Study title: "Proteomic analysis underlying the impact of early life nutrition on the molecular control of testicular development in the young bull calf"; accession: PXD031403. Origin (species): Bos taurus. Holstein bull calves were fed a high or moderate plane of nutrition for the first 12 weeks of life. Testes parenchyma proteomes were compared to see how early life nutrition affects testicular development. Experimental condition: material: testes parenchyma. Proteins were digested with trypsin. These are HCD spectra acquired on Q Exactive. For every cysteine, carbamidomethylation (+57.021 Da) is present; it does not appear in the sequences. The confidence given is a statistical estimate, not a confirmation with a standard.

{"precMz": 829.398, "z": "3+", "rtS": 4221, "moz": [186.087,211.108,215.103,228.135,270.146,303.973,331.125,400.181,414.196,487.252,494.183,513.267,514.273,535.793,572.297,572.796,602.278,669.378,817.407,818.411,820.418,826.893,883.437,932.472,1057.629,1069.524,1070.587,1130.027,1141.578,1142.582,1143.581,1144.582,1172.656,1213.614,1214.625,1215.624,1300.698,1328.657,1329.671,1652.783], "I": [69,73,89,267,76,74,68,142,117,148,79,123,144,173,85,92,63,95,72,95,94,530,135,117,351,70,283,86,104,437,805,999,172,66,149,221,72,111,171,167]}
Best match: VQSDQYIPEEDIHGEIDTIER
Match probability: 0.90
Calculated monoisotopic mass: 2485.1609 Da
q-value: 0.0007
Organism: Bos taurus
Assignments: b2-NH3 (211.108); b2 (228.135); y14++ (826.893); y15++ (883.437); y8 (932.472); y9 (1069.524); y19++ (1130.027); y14 (1652.783)
Probable second peptide in the scan: SSLAQDPGSTAALTVLK/2 at m/z 829.95, with b5 (487.252); b6 (602.278); y11 (1057.629); y12 (1172.656)